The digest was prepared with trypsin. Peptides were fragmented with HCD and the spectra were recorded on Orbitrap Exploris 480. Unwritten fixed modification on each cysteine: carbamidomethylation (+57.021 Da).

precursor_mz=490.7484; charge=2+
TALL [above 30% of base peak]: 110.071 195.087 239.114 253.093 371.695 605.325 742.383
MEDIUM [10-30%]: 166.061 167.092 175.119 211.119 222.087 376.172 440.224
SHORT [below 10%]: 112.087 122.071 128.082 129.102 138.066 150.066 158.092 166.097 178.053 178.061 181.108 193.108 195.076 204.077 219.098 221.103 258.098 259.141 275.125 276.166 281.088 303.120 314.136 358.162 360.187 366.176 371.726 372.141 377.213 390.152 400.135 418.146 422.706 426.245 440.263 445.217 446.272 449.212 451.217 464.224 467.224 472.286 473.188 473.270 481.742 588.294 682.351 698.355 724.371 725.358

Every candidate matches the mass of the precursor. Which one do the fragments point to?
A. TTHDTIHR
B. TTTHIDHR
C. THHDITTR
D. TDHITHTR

C.

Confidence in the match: 99%
Fragment annotation:
imm. H: 110.07
imm. R-NH3: 112.09
y1-NH3: 158.09
y1: 175.12
a2: 211.12
b2-H2O: 221.10
b2: 239.11
internal HD: 253.09
y2-NH3: 259.14
internal HH: 275.13
y2: 276.17
b3-H2O: 358.16
y3-NH3: 360.19
internal HDI: 366.18
y6(2+): 371.70
b3: 376.17
y3: 377.21
internal HHD: 390.15
y7(2+): 440.22
internal HDIT: 467.22
y4-H2O: 472.29
b4-H2O: 473.19
y4-NH3: 473.27
p-H2O(2+): 481.74
y5-NH3: 588.29
y5: 605.33
y6-H2O: 724.37
y6-NH3: 725.36
y6: 742.38